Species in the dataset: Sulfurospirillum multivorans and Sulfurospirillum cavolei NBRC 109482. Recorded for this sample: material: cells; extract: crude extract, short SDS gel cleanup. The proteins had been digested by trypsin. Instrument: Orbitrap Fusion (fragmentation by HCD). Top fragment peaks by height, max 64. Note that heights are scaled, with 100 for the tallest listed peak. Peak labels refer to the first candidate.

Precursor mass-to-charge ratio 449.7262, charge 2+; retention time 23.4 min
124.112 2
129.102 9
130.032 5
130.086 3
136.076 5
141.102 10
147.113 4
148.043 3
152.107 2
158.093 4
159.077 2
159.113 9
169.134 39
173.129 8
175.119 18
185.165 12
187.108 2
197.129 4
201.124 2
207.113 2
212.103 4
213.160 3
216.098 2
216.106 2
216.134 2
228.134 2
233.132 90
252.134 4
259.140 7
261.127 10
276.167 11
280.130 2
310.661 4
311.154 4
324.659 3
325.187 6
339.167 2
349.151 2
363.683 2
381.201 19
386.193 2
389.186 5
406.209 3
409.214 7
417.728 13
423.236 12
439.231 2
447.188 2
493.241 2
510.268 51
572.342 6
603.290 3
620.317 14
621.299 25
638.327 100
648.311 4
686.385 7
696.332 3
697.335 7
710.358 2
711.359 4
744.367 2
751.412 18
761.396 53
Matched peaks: y_1 = 175.119; y_2 = 276.167; y_3 = 423.236; y_4 = 510.268; y_5 = 638.327; y_6 = 751.412; b_2 = 261.127; b_3 = 389.186; y_1-NH3 = 158.093; y_2-NH3 = 259.140; y_3-NH3 = 406.209; y_4-NH3 = 493.241; y_5-H2O = 620.317; y_5-NH3 = 621.299; y_5-H2O++ = 310.661; y_5-NH3++ = 311.154; b_2-CH4SO = 197.129; b_3-CH4SO = 325.187; a_2 = 233.132; precursor-CH4SO++ = 417.728; internal QS = 216.098
Likeliest peptide: M[Oxidation]IQSFTR - 99%
Mods: oxidation on M1; Formula: C38H63N11O12S; Calculated monoisotopic mass: 897.4378 Da; Precursor error: +0.0 ppm; Neutral mass: 897.438 Da; Order not shown by the fragments: none